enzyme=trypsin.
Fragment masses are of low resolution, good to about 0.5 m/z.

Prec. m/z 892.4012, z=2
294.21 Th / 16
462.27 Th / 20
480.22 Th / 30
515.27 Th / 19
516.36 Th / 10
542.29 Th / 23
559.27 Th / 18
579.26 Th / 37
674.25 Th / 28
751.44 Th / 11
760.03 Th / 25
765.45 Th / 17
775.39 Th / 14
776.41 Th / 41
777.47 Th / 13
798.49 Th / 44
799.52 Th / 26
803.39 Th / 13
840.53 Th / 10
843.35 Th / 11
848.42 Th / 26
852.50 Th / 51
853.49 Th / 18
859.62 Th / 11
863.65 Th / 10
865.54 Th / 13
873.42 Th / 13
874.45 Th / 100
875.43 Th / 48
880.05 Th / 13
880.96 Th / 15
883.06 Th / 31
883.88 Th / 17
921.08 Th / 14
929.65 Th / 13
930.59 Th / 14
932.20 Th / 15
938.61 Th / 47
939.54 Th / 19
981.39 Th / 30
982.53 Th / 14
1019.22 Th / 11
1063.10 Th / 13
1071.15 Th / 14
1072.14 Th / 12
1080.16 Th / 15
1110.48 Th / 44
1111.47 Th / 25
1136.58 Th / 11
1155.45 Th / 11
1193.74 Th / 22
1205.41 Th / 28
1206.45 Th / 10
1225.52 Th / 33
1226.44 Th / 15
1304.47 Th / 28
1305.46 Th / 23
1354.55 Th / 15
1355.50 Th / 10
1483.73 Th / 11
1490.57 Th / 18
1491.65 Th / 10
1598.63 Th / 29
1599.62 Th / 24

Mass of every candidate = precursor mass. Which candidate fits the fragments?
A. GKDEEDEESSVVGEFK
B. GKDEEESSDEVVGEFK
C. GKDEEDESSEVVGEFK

Option A. The b and y ions that match come to 21 for A, 14 for B and 17 for C.

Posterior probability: 0.99
Fragment annotation: 294.21 y2, 480.22 y4, 579.26 y5, 765.45 y7, 852.50 y8, 981.39 y9, 1110.48 y10, 1225.52 y11, 1354.55 y12, 1483.73 y13, 1598.63 y14, 559.27 b5, 674.25 b6, 803.39 b7, 932.20 b8, 1019.22 b9, 1205.41 b11, 1304.47 b12, 1490.57 b14, 462.27 y4-H2O, 542.29 b5-NH3, 883.06 precursor-H2O²⁺, 853.49 y8+i, 982.53 y9+i, 1111.47 y10+i, 1206.45 b11+i, 1226.44 y11+i, 1305.46 b12+i, 1355.50 y12+i, 1491.65 b14+i, 1599.62 y14+i